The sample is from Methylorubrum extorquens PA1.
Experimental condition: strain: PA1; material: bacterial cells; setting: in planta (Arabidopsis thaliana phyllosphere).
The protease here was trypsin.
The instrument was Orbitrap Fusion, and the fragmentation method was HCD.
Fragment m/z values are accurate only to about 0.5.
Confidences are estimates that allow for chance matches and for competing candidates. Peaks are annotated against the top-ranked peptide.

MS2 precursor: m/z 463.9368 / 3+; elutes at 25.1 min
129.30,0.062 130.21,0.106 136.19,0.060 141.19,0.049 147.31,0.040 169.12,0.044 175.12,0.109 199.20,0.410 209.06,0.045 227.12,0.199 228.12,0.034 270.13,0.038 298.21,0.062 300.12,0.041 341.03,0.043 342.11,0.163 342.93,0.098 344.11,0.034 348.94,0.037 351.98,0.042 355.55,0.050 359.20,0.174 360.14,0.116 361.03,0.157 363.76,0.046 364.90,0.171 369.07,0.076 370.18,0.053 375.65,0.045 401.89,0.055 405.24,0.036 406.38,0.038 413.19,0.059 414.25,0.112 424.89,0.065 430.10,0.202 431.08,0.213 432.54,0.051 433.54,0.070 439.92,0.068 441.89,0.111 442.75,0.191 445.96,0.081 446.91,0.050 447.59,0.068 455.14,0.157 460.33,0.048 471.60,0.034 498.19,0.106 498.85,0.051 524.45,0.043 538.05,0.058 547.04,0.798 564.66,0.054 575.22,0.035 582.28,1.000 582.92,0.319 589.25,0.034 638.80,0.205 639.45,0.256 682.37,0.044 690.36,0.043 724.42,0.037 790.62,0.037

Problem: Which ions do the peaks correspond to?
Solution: y1 = 175.12 | y3 = 369.07 | y9 2+ = 498.19 | y10 2+ = 547.04 | y10 3+ = 364.90 | y11 2+ = 582.28 | y12 2+ = 638.80 | b2 = 227.12 | b3 = 298.21 | b2-H2O = 209.06 | a2 = 199.20

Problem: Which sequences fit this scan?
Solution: ILAPTSPNRAPPR
How sure: near certain
Alternative assignments: none close

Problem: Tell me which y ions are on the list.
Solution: y1, y3, y9, y10, y11 and y12.